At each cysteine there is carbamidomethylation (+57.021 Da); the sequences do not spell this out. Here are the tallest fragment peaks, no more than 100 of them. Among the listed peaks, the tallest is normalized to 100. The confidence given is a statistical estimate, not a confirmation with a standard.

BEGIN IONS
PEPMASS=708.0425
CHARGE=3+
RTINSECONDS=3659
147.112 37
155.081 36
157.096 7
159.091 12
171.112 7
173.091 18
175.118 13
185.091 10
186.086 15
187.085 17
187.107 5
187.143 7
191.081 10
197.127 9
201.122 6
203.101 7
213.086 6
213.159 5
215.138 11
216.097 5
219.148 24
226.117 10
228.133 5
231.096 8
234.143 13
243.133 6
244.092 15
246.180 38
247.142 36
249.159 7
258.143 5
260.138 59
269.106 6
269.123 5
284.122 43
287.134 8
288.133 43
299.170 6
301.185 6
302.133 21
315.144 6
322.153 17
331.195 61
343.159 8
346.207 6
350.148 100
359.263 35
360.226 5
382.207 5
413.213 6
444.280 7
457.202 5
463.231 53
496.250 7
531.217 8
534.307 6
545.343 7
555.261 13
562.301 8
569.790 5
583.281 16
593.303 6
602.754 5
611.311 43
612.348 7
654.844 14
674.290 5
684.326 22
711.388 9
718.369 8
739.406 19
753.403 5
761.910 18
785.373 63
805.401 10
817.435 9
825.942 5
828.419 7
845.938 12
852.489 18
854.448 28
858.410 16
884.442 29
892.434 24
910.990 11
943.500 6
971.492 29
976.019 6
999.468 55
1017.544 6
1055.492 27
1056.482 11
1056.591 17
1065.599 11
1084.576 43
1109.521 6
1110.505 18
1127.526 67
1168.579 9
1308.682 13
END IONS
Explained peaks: 611.311 y5; 284.122 b3-H2O; 147.112 y1; 155.081 b2-H2O; 854.448 y15²⁺; 302.133 b3; 739.406 y6; 761.910 y13²⁺; 852.489 y7; 173.091 b2; 654.844 y11²⁺; 1308.682 y11; 845.938 y15-NH3²⁺; 1065.599 y9; 910.990 y16²⁺; 711.388 y12²⁺; 287.134 internal GQT; 343.159 internal ENV; 496.250 y4-H2O; 413.213 y3; 299.170 internal LGQ; 593.303 y5-H2O; 258.143 y2-H2O; 825.942 y14²⁺; 753.403 y13-NH3²⁺; 269.123 internal GQT-H2O; 457.202 internal NENV
Leading candidate: ATELGQTLNENVIKPTHEK, 99%
Calculated mass: 2121.1066 Da; Precursor mass error: -0.4 ppm; Backbone bonds with an ion: 13 of 18; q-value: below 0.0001; Protein match: ADP-ribosylation factor GTPase-activating protein 1 (ARFGAP1, A0A671U454); Position in protein: 256-274; Measured neutral mass: 2121.106 Da
Probable second peptide in the scan: TWQDVTTSSAYR/2 at m/z 707.83, with 175.118 y1; 288.133 b2; 531.217 b4; 583.281 y5; 684.326 y6; 785.373 y7; 884.442 y8; 999.468 y9; 1127.526 y10

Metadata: The sample originates from Sparus aurata. Sample conditions: material: skin mucus; treatment: hypoxia. Cleaved with trypsin. The spectra were recorded on Q Exactive.